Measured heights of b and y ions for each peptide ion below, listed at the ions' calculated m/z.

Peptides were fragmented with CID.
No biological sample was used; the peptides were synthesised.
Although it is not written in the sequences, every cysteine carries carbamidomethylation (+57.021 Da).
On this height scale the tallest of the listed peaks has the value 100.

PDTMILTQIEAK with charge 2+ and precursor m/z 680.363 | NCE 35
213.087	7	b2
218.150	8	y2
314.135	20	b3
347.193	9	y3
401.737	1	y7²⁺
445.175	20	b4
458.279	1	y8²⁺
460.277	14	y4
523.799	1	y9²⁺
558.259	36	b5
574.323	1	y10²⁺
588.335	19	y5
671.343	92	b6
689.383	55	y6
772.391	9	b7
802.467	100	y7
900.450	7	b8
915.551	53	y8
1013.534	12	b9
1046.591	14	y9
1142.576	14	b10
1147.639	23	y10
1213.613	8	b11
1262.666	4	y11

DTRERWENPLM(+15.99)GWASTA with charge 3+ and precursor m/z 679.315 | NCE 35
191.103	1	y2
217.082	1	b2
278.135	3	y3
329.667	1	b5²⁺
349.172	2	y4
373.183	1	b3
487.228	3	b7²⁺
502.226	1	b4
535.251	2	y5
544.249	10	b8²⁺
592.273	8	y6
649.318	14	b10²⁺
658.327	4	b5
722.836	32	b11²⁺
739.308	11	y7
751.346	7	b12²⁺
767.859	1	y13²⁺
832.380	3	y14²⁺
844.386	70	b13²⁺
844.406	70	b6
852.392	1	y8
879.904	100	b14²⁺
910.431	2	y15²⁺
923.420	56	b15²⁺
949.445	3	y9
960.955	1	y16²⁺
973.944	13	b16²⁺
1063.488	1	y10
1087.492	1	b8
1192.530	1	y11
1297.628	1	b10
1378.610	1	y12
1819.854	1	y15

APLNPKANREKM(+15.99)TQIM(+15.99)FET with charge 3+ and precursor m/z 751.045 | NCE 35
249.108	3	y2
282.181	2	b3
311.190	1	b6²⁺
396.177	13	y3
396.224	13	b4
481.780	2	b9²⁺
493.277	1	b5
543.212	5	y4
546.301	5	b10²⁺
580.770	1	y9²⁺
610.349	9	b11²⁺
621.372	3	b6
645.291	6	y10²⁺
656.296	7	y5
683.867	20	b12²⁺
692.409	6	b7
734.390	6	b13²⁺
780.363	1	y12²⁺
784.355	3	y6
798.420	13	b14²⁺
806.452	2	b8
815.882	2	y13²⁺
854.962	45	b15²⁺
879.929	2	y14²⁺
885.402	3	y7
928.456	100	y15²⁺
928.479	100	b16²⁺
962.553	4	b9
985.477	24	y16²⁺
1002.014	30	b17²⁺
1032.438	1	y8
1042.019	13	y17²⁺
1066.535	15	b18²⁺
1090.546	2	y18²⁺
1091.596	1	b10
1160.533	1	y9
1219.691	1	b11
1289.575	1	y10
1366.726	1	b12
1708.916	1	b15

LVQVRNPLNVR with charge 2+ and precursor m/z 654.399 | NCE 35
213.160	14	b2
274.187	6	y2
341.218	21	b3
388.230	11	y3
404.245	7	b7²⁺
440.287	12	b4
460.787	6	b8²⁺
484.293	15	y8²⁺
501.314	10	y4
517.809	9	b9²⁺
548.323	16	y9²⁺
567.343	14	b10²⁺
596.388	52	b5
597.857	34	y10²⁺
598.367	100	y5
710.431	46	b6
712.410	75	y6
807.484	11	b7
868.511	6	y7
920.568	35	b8
967.580	4	y8
1034.611	34	b9
1095.638	3	y9
1133.679	58	b10
1194.707	1	y10

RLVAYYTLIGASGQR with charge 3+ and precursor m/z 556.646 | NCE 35
175.119	1	y1
185.134	1	b3²⁺
224.119	1	y4²⁺
259.638	1	y5²⁺
270.192	1	b2
288.148	1	y6²⁺
302.184	1	b5²⁺
303.178	4	y2
344.690	6	y7²⁺
360.199	38	y3
369.261	1	b3
383.716	1	b6²⁺
401.233	3	y8²⁺
434.240	4	b7²⁺
440.298	1	b4
447.231	19	y4
451.756	1	y9²⁺
490.782	27	b8²⁺
518.268	18	y5
533.288	9	y10²⁺
547.324	49	b9²⁺
575.290	100	y6
603.361	2	b5
611.353	22	b11²⁺
614.820	1	y11²⁺
650.338	1	y12²⁺
654.869	68	b12²⁺
683.380	2	b13²⁺
688.374	19	y7
699.872	1	y13²⁺
747.409	10	b14²⁺
756.414	1	y14²⁺
766.425	2	b6
801.458	1	y8
867.472	6	b7
902.505	1	y9
980.556	21	b8
1065.569	1	y10
1093.641	1	b9
1150.662	1	b10
1221.699	1	b11

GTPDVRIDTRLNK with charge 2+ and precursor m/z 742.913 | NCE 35
256.129	1	b3
261.156	1	y2
370.208	1	b7²⁺
371.156	2	b4
374.240	2	y3
430.253	1	y7²⁺
470.225	1	b5
508.304	2	y8²⁺
530.341	3	y4
556.296	5	b10²⁺
557.838	100	y9²⁺
612.838	5	b11²⁺
615.352	5	y10²⁺
626.326	5	b6
631.389	81	y5
663.878	7	y11²⁺
669.860	51	b12²⁺
714.402	7	y12²⁺
746.416	1	y6
854.437	95	b8
859.500	4	y7
955.484	1	b9
1015.601	1	y8
1111.585	1	b10
1114.669	1	y9
1224.670	1	b11
1229.696	1	y10
1338.712	1	b12

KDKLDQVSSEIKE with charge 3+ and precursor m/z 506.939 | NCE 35
148.060	5	y1
195.123	1	y3²⁺
243.158	2	b4²⁺
244.129	8	b2
276.155	16	y2
300.671	15	b5²⁺
303.161	2	y5²⁺
346.677	7	y6²⁺
364.701	3	b6²⁺
372.224	5	b3
389.239	50	y3
414.235	26	b7²⁺
457.751	12	b8²⁺
460.240	7	y8²⁺
485.308	6	b4
501.267	9	b9²⁺
517.754	1	y9²⁺
518.282	7	y4
565.788	47	b10²⁺
574.296	2	y10²⁺
600.335	22	b5
605.314	41	y5
622.330	39	b11²⁺
638.343	8	y11²⁺
686.378	61	b12²⁺
692.346	100	y6
695.857	28	y12²⁺
728.394	8	b6
791.415	14	y7
827.462	10	b7
914.494	2	b8
919.473	5	y8
1001.526	1	b9
1034.500	1	y9
1130.569	3	b10
1147.584	1	y10
1243.653	4	b11

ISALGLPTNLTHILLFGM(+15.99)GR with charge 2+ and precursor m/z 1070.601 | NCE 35
379.176	3	y3
385.245	1	b4
436.197	8	y4
442.266	10	b5
555.350	9	b6
583.266	12	y5
637.358	2	y11²⁺
652.403	2	b7
666.388	1	b13²⁺
694.379	1	y12²⁺
696.350	18	y6
744.903	2	y13²⁺
753.451	2	b8
779.472	2	b15²⁺
793.430	51	y14²⁺
809.434	25	y7
849.972	11	y15²⁺
853.006	1	b16²⁺
867.493	3	b9
878.482	22	y16²⁺
881.517	2	b17²⁺
922.518	13	y8
980.578	5	b10
983.545	2	b19²⁺
1059.577	14	y9
1081.625	1	b11
1160.625	18	y10
1218.684	9	b12
1273.708	13	y11
1331.768	19	b13
1387.751	7	y12
1444.852	14	b14
1488.799	4	y13
1557.936	16	b15
1585.852	100	y14
1698.936	2	y15
1705.005	14	b16
1755.957	8	y16
1762.026	1	b17
1966.083	1	b19

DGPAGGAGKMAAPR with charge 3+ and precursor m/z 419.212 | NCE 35
172.108	1	y3²⁺
173.056	5	b2
175.119	3	y1
207.627	3	y4²⁺
270.108	4	b3
272.172	12	y2
273.147	11	y5²⁺
337.194	2	y6²⁺
341.146	12	b4
343.209	43	y3
356.175	10	b9²⁺
365.705	7	y7²⁺
398.167	22	b5
401.224	16	y8²⁺
414.246	28	y4
429.734	28	y9²⁺
455.188	2	b6
457.213	19	b11²⁺
458.245	100	y10²⁺
492.732	6	b12²⁺
493.764	30	y11²⁺
526.226	8	b7
541.258	2	b13²⁺
542.290	38	y12²⁺
545.286	15	y5
570.801	5	y13²⁺
583.247	2	b8
673.381	1	y6
711.342	6	b9
801.440	1	y8
842.383	1	b10
913.420	1	b11